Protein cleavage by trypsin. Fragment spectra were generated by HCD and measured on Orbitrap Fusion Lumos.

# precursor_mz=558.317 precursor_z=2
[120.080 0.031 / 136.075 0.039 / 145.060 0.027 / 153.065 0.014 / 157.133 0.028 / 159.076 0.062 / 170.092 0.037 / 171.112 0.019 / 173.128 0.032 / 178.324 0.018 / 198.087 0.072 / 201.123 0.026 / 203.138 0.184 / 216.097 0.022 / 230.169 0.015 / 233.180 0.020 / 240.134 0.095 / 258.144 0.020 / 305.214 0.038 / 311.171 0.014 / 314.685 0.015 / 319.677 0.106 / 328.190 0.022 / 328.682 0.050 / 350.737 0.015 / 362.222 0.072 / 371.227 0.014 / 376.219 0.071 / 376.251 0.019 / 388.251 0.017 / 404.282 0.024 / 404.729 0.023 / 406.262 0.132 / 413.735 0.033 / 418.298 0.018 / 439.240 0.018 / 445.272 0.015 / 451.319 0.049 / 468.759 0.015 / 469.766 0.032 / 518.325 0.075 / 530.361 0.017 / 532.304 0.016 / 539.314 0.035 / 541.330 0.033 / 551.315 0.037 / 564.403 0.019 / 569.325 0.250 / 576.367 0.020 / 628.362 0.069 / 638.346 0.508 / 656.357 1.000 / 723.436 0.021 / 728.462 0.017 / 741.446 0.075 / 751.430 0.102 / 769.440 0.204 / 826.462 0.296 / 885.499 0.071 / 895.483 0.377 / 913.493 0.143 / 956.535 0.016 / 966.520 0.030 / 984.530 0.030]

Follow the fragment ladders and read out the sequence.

The uncharged mass of the precursor at m/z 558.317 (2+) is 1114.619 Da.

The b series goes from the N-terminus, and its starting value is a proton (1.007):
b1 406.262: +405.255 = T with the terminal +304.21
b2 569.325: +163.063 = Y
b3 656.357: +87.032 = S
b4 769.440: +113.083 = L/I
b5 826.462: +57.022 = G
b6 913.493: +87.031 = S
b7 984.530: +71.037 = A
What remains between the final b ion and the whole peptide (MH+, less water)? 113.09 = L/I

The sequence assigned to this spectrum is [+304.2071]-TYSLGSAL, and its computed mass is 1114.619 Da. Note that the steps do not separate L from I.

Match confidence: 99%
Interpreted peaks: 203.138 y2; 406.262 b1; 569.325 b2; 656.357 b3; 769.440 b4; 826.462 b5; 913.493 b6; 984.530 b7; 551.315 b2-H2O; 638.346 b3-H2O; 751.430 b4-H2O; 895.483 b6-H2O; 966.520 b7-H2O; 541.330 a2; 628.362 a3; 741.446 a4; 885.499 a6; 956.535 a7; 145.060 int GS; 159.076 int SA; 171.112 int LG; 173.128 int SL-CO; 198.087 int GSA-H2O; 201.123 int SL; 216.097 int GSA; 240.134 int SLG-H2O; 258.144 int SLG; 136.075 imm Y; 305.214 intact tag